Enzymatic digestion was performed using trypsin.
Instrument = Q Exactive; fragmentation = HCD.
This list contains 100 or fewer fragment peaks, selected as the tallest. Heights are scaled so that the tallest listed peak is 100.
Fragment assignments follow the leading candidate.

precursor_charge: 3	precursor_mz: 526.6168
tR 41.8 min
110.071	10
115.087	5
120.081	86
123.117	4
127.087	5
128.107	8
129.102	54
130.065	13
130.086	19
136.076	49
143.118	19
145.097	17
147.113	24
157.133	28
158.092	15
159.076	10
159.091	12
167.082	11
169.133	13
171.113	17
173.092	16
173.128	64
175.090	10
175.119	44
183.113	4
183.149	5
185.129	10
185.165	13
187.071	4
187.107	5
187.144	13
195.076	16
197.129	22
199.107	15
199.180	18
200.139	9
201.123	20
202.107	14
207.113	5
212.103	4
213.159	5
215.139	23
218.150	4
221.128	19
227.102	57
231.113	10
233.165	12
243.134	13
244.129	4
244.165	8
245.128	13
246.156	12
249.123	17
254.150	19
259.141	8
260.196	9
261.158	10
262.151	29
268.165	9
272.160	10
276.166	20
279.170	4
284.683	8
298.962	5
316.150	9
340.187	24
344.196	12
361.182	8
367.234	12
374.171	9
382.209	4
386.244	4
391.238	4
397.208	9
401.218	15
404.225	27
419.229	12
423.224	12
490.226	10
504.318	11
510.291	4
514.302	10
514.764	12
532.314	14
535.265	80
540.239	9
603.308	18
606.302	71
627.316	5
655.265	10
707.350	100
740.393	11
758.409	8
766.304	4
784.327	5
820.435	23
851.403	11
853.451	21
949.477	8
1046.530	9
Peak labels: y1 +R = 175.119, y2 +T = 276.166, y3 +Q = 404.225, y4 +M = 535.265, y5 +A = 606.302, y6 +T = 707.350, y7 +I = 820.435, y8 +E = 949.477, y9 +P = 1046.530, b2 +LG = 171.113, b5 +ITF = 532.314, b7 +PE = 758.409, y1-NH3 = 158.092, y2-NH3 = 259.141, y9-H2O++ = 514.764, b4-H2O = 367.234, b5-H2O = 514.302, b7-H2O = 740.393, a2 = 143.118, a5 = 504.318, internal GIT-H2O = 254.150, internal GIT = 272.160, internal PEI = 340.187, internal FPE = 374.171, internal GITF = 419.229, immonium F = 120.081
Likeliest peptide: LGITFPEITAMQTR
Chance of being right: 98%
Lower-ranked matches: nothing close
Modifications: none
Formula: C70H116N18O21S
Calculated monoisotopic mass: 1576.8283 Da
Backbone bonds with an ion: 10 of 13
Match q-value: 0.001
Observed mass: 1576.829 Da
Residues whose order the peaks leave open: L1-G2, I3-F5